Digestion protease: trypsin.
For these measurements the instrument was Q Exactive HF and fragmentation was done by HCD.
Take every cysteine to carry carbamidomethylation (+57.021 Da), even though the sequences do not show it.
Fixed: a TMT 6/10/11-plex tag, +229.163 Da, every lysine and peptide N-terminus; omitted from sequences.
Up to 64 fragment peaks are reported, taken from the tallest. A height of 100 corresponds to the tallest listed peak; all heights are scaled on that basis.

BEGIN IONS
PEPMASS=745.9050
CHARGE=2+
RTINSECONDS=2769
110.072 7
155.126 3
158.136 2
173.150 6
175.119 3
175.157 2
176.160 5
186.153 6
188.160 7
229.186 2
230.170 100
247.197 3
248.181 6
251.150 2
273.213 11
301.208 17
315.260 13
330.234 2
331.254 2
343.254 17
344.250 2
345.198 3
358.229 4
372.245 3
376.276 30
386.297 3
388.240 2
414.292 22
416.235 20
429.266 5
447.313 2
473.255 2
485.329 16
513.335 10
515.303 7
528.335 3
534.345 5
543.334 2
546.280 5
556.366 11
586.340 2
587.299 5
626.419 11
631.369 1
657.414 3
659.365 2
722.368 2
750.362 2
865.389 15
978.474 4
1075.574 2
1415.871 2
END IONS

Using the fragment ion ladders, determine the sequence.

In neutral form, the 2+ precursor at m/z 745.9050 has a mass of 1489.795 Da.

In the y series, reading runs from the C-terminus and begins at water plus a proton (19.018):
y1 376.276: +357.258 = K(+229.16)
y2 513.335: +137.059 = H
y3 626.419: +113.084 = L/I
y? 1075.574: +449.155 = an open gap
Beyond the last y ion, up to the whole peptide (MH+): 415.23 = a mass that would fit W, or A + D, or E + G, after taking off the terminal +229.16

In the b series, reading runs from the N-terminus and begins at a proton (1.007):
b1 301.208: +300.201 = A with the terminal +229.16
b2 416.235: +115.027 = D
b3 473.255: +57.020 = G
b4 587.299: +114.044 = N
b5 750.362: +163.063 = Y
b6 865.389: +115.027 = D
b7 978.474: +113.085 = L/I
MH+ minus water minus the last b ion: 494.32 = a mass that would fit H + K(+229.16)

matched_peptide = ADGNYDLHK; calculated_mass = 1489.793 Da. Telling L from I takes more than these masses.

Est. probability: 99%
Interpreted peaks:
230.170: tag ion
376.276: y1
416.235: b2
301.208: b1
865.389: b6
273.213: a1
626.419: y3
513.335: y2
110.072: H immonium
587.299: b4
978.474: b7
722.368: a5
750.362: b5
473.255: b3
1075.574: y7
388.240: a2